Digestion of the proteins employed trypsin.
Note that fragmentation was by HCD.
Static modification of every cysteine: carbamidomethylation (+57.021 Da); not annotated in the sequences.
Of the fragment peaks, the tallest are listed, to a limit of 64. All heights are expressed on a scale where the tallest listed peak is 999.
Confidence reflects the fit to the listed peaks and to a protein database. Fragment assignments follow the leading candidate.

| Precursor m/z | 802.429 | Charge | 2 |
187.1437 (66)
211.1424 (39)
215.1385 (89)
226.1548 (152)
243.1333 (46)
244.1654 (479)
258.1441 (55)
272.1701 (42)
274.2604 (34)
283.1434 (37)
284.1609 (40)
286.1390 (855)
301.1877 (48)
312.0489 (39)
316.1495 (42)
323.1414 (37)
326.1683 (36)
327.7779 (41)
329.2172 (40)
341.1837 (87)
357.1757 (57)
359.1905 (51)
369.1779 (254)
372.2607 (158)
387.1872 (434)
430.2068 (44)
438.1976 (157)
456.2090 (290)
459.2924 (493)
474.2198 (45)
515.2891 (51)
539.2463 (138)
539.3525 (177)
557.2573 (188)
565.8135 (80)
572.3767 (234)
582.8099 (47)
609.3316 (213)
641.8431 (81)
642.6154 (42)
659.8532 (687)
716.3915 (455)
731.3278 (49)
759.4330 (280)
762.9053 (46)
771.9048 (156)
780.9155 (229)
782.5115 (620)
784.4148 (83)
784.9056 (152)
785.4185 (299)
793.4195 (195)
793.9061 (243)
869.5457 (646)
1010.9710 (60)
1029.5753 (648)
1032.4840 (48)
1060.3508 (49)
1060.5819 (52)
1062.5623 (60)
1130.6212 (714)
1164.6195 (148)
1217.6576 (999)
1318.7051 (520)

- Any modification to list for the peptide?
  Yes, the peptide is modified: carbamylation on the N-terminus.

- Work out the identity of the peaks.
  m/z 187.1437: int(LT-CO)
m/z 211.1424: int(PI)
m/z 215.1385: int(LT)
m/z 226.1548: y2-H2O+
m/z 244.1654: y2+
m/z 258.1441: a2+
m/z 286.1390: b2+
m/z 329.2172: int(ISK)
m/z 359.1905: a3+
m/z 369.1779: b3-H2O+
m/z 372.2607: y3+
m/z 387.1872: b3+
m/z 456.2090: b4-H2O+
m/z 459.2924: y4+
m/z 474.2198: b4+
m/z 515.2891: y9++
m/z 539.3525: int(PIISK)
m/z 557.2573: b5-H2O+
m/z 565.8135: y10++
m/z 572.3767: y5+
m/z 609.3316: y11++
m/z 659.8532: y12++
m/z 716.3915: y13++
m/z 782.5115: y7+
m/z 793.4195: parent-H2O++
m/z 793.9061: parent-NH3++
m/z 869.5457: y8+
m/z 1029.5753: y9+
m/z 1130.6212: y10+
m/z 1217.6576: y11+
m/z 1318.7051: y12+

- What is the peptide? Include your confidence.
  - [+43.0058]-ELTSTCSPIISKPK 0.99

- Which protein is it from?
  Heat shock 70 kDa protein 4 (HSPA4, P34932), residues 774 to 787.